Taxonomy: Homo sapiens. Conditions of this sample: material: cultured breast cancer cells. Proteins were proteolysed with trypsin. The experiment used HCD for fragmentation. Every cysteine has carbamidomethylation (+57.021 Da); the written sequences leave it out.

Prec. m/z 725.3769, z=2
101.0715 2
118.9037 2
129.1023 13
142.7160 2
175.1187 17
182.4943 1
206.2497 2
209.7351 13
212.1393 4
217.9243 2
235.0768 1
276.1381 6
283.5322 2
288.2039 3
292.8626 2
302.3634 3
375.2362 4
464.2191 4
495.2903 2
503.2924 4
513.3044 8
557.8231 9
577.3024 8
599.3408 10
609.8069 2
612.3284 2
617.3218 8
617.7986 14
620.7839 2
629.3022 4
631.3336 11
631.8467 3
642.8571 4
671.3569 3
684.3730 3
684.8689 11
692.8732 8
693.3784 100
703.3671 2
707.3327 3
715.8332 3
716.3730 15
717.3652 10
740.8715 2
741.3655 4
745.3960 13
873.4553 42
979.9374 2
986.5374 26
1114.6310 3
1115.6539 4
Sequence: TSM[+15.9949]KIQQNQSIR (confidence 99%)
Molecular formula: C58H104N20O21S
Intensity explained: 66%
Bond coverage: 9 of 11
Protein's organism: Homo sapiens
Residues the ladder does not order: T1-S2, Q7-N8
Matched peaks:
101.0715  imm Q
175.1187  y1
288.2039  y2
375.2362  y3
464.2191  b4
503.2924  y4
513.3044  b5-CH4SO
557.8231  y9^2+
577.3024  b5
599.3408  y10-CH4SO^2+
631.3336  y10^2+
693.3784  parent-CH4SO^2+
716.3730  parent-H2O^2+
745.3960  y6
873.4553  y7
986.5374  y8
1114.6310  y9